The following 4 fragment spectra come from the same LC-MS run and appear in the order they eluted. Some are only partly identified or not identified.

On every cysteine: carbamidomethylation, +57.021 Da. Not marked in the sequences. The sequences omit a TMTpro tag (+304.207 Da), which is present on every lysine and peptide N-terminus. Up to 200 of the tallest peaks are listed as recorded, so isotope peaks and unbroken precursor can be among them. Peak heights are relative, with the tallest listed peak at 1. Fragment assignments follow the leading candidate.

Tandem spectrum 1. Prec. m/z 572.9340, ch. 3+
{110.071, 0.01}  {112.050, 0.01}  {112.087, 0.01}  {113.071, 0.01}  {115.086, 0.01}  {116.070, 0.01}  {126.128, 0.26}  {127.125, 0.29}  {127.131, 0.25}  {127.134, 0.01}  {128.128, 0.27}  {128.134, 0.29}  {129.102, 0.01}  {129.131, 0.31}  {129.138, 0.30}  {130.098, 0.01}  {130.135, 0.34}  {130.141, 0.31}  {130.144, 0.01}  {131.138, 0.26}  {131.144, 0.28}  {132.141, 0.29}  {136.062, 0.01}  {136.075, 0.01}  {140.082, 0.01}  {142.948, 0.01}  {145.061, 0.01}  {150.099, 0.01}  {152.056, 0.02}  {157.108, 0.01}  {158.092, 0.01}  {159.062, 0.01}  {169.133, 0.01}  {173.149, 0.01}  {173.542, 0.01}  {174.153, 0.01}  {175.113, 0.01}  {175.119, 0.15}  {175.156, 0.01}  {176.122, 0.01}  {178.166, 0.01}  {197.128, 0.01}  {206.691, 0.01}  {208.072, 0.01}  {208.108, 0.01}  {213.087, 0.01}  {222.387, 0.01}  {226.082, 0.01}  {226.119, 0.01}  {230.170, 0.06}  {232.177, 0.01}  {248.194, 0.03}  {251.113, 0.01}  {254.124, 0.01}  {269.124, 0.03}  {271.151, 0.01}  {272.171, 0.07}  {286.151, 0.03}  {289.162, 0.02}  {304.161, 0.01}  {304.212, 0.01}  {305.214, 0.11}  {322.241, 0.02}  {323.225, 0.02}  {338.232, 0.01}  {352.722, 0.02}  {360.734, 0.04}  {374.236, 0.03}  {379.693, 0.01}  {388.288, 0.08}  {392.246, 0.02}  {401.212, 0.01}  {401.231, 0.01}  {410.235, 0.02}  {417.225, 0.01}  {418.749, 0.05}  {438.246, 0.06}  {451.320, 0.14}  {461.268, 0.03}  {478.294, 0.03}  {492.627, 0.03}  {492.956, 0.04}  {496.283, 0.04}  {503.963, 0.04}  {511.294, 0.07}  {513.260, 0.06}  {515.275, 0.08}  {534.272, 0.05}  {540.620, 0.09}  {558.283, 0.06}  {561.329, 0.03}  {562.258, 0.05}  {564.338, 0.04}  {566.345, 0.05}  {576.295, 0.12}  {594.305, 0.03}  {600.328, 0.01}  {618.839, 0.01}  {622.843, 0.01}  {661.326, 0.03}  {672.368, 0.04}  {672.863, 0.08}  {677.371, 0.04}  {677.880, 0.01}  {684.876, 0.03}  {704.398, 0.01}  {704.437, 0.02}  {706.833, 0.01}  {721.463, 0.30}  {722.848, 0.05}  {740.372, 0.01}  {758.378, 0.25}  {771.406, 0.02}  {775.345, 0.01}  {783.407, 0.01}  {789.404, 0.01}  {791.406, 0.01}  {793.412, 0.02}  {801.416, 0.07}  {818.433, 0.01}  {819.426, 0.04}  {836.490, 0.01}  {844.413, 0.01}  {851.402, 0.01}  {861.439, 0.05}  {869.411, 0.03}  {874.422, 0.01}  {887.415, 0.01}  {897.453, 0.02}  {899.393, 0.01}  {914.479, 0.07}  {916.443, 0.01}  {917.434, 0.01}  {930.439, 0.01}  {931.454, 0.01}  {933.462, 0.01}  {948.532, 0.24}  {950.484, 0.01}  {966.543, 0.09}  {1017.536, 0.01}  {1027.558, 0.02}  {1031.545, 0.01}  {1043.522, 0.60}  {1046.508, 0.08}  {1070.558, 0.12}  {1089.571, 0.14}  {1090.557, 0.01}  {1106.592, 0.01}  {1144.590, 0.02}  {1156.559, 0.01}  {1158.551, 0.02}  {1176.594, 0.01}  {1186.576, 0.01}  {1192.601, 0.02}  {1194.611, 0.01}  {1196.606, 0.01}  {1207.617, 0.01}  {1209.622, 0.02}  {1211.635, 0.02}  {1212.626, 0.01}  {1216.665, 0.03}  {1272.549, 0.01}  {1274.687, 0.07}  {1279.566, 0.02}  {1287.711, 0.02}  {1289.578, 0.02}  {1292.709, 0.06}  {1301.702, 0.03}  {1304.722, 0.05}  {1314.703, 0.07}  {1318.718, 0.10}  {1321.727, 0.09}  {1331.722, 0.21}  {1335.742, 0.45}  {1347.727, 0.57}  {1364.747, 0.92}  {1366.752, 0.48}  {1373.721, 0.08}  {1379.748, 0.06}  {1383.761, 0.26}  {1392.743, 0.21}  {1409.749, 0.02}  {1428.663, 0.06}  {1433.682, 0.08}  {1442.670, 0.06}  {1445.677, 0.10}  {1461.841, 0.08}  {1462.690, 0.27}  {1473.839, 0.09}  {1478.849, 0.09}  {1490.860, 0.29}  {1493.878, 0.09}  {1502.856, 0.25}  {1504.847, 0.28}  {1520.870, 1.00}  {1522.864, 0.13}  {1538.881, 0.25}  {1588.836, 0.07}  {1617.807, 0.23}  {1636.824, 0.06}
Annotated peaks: y9 at 1043.522; reporter at 130.135; reporter at 130.141; reporter at 129.131; reporter at 129.138; reporter at 132.141; reporter at 127.125; reporter at 128.134; reporter at 131.144; reporter at 128.128; reporter at 131.138; reporter at 126.128; y7 at 758.378; reporter at 127.131; y1 at 175.119; b3-H3PO4 at 576.295; whole tag at 305.214; y8 at 914.479; y9-H2O 2+ at 513.260; b11-H3PO4 2+ at 722.848; b5-H3PO4 at 861.439; y5 at 562.258; b2-H3PO4 at 461.268; y6 at 661.326; y8-NH3 at 897.453; b1 at 392.246; b8-H3PO4 at 1144.590; y10 at 1158.551; y1-NH3 at 158.092; imm(R-NH3) at 112.087; y7-H2O at 740.372; y1-H2O at 157.108; y7 2+ at 379.693; y1 isotope at 176.122; reporter at 130.144; reporter at 127.134
Candidates, best first: {"SS(ph)DERPVSGQDR": 0.80, "S(ph)SDERPVSGQDR": 0.10}
The site of the modification is ambiguous.

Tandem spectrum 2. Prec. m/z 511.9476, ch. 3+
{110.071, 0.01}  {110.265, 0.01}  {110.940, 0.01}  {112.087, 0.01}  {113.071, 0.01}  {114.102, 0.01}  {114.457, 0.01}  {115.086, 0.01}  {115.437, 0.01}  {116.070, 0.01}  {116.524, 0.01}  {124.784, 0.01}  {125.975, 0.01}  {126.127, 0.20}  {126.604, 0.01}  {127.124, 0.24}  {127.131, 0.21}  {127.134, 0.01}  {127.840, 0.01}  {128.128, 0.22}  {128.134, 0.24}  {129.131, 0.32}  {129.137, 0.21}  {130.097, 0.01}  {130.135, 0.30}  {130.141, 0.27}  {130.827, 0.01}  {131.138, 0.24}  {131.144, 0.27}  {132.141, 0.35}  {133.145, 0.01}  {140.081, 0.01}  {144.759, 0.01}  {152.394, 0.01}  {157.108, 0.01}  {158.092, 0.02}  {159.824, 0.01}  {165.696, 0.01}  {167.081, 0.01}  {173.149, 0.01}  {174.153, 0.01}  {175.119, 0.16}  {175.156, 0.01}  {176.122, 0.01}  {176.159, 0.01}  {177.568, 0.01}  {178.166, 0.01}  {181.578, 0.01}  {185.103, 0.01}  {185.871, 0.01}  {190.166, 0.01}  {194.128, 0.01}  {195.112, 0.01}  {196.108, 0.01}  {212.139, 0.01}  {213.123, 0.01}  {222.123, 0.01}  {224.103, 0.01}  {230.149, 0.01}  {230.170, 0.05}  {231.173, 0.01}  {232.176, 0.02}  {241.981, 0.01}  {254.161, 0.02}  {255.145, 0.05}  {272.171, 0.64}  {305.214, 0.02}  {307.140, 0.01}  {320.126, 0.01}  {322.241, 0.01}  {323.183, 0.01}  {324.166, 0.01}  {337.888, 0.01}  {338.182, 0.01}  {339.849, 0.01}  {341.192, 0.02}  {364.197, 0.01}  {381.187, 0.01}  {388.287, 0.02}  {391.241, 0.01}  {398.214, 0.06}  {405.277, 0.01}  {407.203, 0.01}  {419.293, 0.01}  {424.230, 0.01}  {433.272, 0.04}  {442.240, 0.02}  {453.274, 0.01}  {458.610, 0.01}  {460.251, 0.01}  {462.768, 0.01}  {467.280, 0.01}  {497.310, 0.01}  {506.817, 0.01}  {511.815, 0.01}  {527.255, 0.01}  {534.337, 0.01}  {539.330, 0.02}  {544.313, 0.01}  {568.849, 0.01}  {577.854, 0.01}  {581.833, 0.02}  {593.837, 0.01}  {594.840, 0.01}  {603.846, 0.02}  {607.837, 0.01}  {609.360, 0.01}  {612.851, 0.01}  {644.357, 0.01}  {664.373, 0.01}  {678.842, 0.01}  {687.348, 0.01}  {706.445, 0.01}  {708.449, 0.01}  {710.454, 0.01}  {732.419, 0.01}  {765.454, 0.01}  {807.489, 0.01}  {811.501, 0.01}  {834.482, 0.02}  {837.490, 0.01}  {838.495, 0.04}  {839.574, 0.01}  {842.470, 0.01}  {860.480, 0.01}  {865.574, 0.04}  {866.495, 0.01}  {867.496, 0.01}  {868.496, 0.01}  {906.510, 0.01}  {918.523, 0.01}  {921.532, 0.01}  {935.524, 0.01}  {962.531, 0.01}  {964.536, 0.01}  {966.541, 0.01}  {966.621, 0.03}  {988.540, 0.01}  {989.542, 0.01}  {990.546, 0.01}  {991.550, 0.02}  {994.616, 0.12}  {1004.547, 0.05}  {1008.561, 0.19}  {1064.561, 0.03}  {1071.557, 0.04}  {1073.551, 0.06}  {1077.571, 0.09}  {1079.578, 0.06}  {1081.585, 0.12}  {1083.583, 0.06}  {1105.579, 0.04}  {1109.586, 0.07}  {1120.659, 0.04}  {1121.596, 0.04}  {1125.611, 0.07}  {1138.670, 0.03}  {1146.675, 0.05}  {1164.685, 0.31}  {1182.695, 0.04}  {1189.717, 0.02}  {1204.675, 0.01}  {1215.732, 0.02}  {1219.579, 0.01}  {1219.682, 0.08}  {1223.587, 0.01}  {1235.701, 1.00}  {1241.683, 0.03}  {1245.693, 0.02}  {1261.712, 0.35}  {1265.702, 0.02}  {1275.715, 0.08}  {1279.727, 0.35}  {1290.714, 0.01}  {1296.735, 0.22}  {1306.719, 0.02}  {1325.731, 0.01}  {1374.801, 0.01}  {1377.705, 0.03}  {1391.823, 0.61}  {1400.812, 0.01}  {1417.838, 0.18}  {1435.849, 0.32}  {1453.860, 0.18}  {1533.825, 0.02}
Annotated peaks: y2 at 272.171; reporter at 132.141; reporter at 129.131; b5-H3PO4 at 1164.685; reporter at 130.135; reporter at 131.144; reporter at 130.141; reporter at 127.124; reporter at 131.138; reporter at 128.134; reporter at 128.128; reporter at 129.137; reporter at 127.131; reporter at 126.127; y1 at 175.119; b3 at 994.616; y2-NH3 at 255.145; b2 at 865.574; b1 at 433.272; a3 at 966.621; y4-H3PO4 at 442.240; whole tag at 305.214; y1-NH3 at 158.092; y2-H2O at 254.161; b4-H2O 2+ at 539.330; y3-H3PO4 at 341.192; precursor at 1533.825; a1 at 405.277; imm(R-NH3) at 112.087; y1-H2O at 157.108; reporter at 133.145; y1 isotope at 176.122; reporter at 127.134
Candidates, best first: {"QKETS(ph)PR": 0.90, "QKET(ph)SPR": 0.05}
The site of the modification is ambiguous.
Calculated mass: 1532.8209 Da

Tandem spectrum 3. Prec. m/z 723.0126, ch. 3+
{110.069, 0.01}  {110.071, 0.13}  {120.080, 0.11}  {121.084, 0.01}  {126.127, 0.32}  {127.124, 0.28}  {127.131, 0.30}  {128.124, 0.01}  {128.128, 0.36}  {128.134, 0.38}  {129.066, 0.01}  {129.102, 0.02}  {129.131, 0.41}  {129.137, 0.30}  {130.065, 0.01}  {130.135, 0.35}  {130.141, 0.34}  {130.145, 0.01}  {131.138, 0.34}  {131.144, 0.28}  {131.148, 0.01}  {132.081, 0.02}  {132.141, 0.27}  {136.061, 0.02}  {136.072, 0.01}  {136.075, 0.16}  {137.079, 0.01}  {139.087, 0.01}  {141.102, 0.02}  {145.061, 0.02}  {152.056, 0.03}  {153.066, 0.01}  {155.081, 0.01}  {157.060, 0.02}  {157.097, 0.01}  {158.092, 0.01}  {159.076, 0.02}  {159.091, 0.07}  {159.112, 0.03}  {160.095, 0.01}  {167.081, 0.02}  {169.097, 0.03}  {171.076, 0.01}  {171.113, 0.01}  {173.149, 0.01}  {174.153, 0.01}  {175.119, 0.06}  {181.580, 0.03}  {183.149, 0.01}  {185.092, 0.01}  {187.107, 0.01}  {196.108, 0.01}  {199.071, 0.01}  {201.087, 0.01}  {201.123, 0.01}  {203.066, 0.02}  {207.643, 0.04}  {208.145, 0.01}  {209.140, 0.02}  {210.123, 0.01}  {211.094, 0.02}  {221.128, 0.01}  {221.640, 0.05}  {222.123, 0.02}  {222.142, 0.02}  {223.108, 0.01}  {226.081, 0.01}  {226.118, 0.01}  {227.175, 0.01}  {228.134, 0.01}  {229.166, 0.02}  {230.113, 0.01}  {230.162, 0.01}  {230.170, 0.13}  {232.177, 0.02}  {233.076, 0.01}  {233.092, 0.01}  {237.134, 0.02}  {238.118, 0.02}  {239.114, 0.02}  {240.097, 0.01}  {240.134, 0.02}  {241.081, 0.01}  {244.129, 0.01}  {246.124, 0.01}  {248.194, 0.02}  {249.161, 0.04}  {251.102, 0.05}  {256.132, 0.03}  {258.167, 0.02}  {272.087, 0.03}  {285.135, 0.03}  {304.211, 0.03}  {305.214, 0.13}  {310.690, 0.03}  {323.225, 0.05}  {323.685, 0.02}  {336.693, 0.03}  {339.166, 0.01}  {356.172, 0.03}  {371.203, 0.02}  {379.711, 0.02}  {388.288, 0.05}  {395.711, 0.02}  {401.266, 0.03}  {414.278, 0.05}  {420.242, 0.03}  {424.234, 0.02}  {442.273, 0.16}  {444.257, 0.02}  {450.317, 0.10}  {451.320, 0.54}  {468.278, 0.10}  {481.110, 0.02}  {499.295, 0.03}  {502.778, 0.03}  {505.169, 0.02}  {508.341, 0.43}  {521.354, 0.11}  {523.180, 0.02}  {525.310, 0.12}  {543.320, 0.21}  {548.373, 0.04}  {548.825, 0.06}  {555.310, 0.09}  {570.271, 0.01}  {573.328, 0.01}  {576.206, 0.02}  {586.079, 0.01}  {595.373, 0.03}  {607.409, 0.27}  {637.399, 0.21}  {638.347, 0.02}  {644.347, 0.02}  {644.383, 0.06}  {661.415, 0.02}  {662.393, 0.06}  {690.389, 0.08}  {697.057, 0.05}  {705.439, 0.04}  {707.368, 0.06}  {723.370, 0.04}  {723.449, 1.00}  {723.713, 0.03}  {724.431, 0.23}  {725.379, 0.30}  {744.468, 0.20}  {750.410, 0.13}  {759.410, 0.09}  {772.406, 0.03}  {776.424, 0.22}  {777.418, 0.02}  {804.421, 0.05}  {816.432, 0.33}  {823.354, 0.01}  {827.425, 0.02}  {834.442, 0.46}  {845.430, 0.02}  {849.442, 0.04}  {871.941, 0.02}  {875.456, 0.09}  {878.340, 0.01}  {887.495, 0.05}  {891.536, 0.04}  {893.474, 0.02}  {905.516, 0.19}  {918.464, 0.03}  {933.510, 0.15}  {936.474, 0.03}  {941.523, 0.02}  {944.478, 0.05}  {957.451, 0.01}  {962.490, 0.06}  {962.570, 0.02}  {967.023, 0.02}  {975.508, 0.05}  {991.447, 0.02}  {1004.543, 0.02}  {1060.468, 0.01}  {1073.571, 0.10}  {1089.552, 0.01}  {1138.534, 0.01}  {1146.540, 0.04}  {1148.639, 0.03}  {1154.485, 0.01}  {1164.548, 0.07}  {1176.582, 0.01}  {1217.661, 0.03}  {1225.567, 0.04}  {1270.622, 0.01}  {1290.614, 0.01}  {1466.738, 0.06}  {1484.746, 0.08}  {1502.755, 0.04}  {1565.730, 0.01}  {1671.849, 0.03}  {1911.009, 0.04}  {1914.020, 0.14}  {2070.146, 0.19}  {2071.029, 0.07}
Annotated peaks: y1 at 451.320; reporter at 129.131; reporter at 128.134; reporter at 128.128; reporter at 130.135; reporter at 130.141; reporter at 131.138; reporter at 126.127; b4-H3PO4 at 725.379; reporter at 129.137; reporter at 127.131; reporter at 131.144; reporter at 127.124; reporter at 132.141; y2 at 637.399; imm(Y) at 136.075; whole tag at 305.214; b1 at 468.278; b2 at 555.310; imm(W) at 159.091; y4 at 887.495; y2-NH3 2+ at 310.690; b3-H2O at 638.347; b6 at 991.447; b6-H3PO4 at 893.474; y7 at 1176.582; b4 at 823.354; b7-H2O at 1060.468; y6 at 1089.552; imm(W) isotope at 160.095; imm(Y) isotope at 137.079; reporter at 128.124; reporter at 131.148; reporter at 130.145
Candidates, best first: {"YSTS(ph)PASSDYSWK": 0.75, "YST(ph)SPASSDYSWK": 0.15, "YSTSPAS(ph)SDYSWK": 0.05}
The site of the modification is ambiguous.

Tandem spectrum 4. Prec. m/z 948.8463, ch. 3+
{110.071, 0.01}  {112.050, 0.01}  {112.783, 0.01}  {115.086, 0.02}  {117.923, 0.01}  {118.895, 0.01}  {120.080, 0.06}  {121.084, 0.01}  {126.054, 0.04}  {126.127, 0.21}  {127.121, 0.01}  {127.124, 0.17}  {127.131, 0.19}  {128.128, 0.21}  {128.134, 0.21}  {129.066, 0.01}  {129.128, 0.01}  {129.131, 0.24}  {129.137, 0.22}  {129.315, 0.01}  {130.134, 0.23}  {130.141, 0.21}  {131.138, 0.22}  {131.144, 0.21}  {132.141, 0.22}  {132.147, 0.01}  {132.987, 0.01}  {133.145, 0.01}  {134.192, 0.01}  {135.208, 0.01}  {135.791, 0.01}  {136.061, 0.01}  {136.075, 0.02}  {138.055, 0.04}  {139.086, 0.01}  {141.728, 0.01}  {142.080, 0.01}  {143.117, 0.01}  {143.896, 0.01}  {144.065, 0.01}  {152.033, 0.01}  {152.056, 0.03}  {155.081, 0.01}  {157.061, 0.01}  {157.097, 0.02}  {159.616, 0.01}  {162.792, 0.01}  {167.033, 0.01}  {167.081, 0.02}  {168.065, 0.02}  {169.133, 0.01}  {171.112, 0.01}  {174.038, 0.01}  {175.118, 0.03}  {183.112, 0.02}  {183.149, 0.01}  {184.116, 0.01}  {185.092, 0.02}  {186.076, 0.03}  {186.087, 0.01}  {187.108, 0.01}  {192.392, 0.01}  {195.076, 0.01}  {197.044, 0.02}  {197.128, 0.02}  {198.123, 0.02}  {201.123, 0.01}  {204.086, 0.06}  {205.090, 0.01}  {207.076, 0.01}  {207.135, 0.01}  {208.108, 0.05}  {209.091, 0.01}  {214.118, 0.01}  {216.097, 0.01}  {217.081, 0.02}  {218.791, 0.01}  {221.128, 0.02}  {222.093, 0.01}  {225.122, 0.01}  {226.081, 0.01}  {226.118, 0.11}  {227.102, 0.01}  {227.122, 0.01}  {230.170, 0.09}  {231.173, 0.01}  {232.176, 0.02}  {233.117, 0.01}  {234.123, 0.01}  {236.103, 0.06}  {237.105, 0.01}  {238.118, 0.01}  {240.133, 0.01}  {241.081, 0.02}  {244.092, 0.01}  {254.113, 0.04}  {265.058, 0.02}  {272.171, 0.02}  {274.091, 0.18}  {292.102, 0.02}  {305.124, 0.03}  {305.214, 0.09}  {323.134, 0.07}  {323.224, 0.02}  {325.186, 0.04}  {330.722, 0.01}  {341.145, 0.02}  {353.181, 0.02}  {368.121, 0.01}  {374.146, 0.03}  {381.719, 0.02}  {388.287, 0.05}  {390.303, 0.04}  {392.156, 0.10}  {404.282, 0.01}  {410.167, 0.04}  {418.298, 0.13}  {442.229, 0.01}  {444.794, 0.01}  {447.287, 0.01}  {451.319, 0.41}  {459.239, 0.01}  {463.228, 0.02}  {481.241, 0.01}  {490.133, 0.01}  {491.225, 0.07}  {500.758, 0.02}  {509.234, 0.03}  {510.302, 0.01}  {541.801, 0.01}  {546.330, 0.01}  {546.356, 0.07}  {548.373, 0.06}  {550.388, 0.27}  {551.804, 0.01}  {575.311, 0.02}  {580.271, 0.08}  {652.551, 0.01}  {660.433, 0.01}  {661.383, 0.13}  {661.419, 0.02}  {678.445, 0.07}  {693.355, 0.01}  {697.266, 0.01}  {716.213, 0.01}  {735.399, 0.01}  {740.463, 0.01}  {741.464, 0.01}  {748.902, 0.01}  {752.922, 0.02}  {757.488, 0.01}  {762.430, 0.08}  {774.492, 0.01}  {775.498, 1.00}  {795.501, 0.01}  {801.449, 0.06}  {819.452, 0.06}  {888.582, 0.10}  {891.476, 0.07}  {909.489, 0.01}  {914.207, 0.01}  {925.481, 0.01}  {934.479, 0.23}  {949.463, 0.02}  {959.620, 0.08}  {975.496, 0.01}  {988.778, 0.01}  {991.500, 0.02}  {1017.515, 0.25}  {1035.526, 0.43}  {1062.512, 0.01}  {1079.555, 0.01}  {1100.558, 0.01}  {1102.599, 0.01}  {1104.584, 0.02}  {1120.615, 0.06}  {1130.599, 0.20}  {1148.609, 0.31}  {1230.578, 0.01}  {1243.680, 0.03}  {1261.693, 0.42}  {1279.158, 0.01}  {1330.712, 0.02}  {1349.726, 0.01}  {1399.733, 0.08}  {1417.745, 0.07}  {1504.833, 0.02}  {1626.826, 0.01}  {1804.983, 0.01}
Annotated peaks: y4 at 775.498; b7 at 1035.526; b9 at 1261.693; y1 at 451.319; b8 at 1148.609; y2 at 550.388; b7-H2O at 1017.515; reporter at 129.131; b6 at 934.479; reporter at 130.134; reporter at 129.137; reporter at 131.138; reporter at 132.141; reporter at 130.141; reporter at 126.127; reporter at 128.134; reporter at 128.128; reporter at 131.144; b8-H2O at 1130.599; reporter at 127.131; reporter at 127.124; b1 at 418.298; b3 at 661.383; internal-PQ at 226.118; y5 at 888.582; whole tag at 305.214; b4 at 762.430; y6 at 959.620; b2 at 546.356; y3 at 678.445; b11-H3PO4 at 1417.745; b5 at 819.452; a8 at 1120.615; internal-PQV at 325.186; a1 at 390.303; b9-H2O at 1243.680; internal-PS at 185.092; internal-PS-H2O at 167.081; internal-S(ph)P at 265.058; y3-NH3 at 661.419; internal-PS-CO at 157.097; internal-DT at 217.081; internal-PQ-CO at 198.123; internal-LS-H2O at 183.112; b10-H2O at 1330.712; internal-PSSVA at 442.229; internal-QD-CO at 216.097; internal-LSS(ph) at 368.121; reporter at 129.128; reporter at 127.121; y5 2+ at 444.794; y4-H2O at 757.488; internal-SV at 187.108; y11 2+ at 748.902; internal-LS at 201.123; internal-VA at 171.112; y3-H2O at 660.433; internal-PQ isotope at 227.122; reporter at 132.147; internal-QD at 244.092; internal-VA-CO at 143.117; reporter at 133.145
Candidates, best first: {"IQDTGDTILSS(ph)PSSVALPQVK": 0.65, "IQDTGDTILSSPSS(ph)VALPQVK": 0.10, "IQDTGDTILSSPS(ph)SVALPQVK": 0.10, "IQDTGDTILS(ph)SPSSVALPQVK": 0.05}
The site of the modification is ambiguous.

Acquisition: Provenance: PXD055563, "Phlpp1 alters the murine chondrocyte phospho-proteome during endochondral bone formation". Sample species: Mus musculus. Sample details: material: chondrocytes; extract: phosphopeptide enriched (Fe-NTA); fraction: 12. Digestion enzyme: trypsin. Instrument of acquisition: Orbitrap Fusion Lumos.